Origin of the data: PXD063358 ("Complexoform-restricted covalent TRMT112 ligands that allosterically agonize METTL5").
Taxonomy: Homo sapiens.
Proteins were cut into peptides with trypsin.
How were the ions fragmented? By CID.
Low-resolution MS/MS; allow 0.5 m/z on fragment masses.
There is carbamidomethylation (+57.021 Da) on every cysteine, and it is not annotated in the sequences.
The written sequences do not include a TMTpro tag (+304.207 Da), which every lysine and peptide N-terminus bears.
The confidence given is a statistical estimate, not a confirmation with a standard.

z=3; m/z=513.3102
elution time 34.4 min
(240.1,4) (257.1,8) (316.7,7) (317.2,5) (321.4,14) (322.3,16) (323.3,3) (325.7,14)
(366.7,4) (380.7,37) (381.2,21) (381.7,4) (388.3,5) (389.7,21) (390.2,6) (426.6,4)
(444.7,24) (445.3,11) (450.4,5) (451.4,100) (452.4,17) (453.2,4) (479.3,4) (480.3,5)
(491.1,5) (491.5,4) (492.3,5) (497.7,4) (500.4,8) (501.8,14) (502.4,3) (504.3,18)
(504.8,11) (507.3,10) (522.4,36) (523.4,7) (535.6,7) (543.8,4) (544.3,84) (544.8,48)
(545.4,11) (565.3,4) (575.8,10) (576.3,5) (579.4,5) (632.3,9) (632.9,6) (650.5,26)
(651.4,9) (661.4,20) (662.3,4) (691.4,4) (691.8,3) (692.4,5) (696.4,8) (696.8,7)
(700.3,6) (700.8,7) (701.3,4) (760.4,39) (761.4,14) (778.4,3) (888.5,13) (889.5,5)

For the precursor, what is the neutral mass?
A neutral mass of 1536.909 Da follows from (m/z − 1.00728) × 3.

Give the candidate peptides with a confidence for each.
1) INEVQQAK (confidence 99%)

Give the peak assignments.
325.7	y3++
380.7	b4++
389.7	y4++
444.7	b5++
451.4	y1+
452.4	y1+ M+1
507.3	precursor-H2O+++
522.4	y2+
523.4	y2+ M+1
544.3	b7++
650.5	y3+
651.4	y3+ M+1
661.4	b3+
662.3	b3+ M+1
760.4	b4+
761.4	b4+ M+1
778.4	y4+
888.5	b5+
889.5	b5+ M+1

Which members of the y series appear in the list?
y1, y2, y3 and y4.

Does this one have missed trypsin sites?
Count: 0.

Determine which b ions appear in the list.
b3, b4, b5 and b7.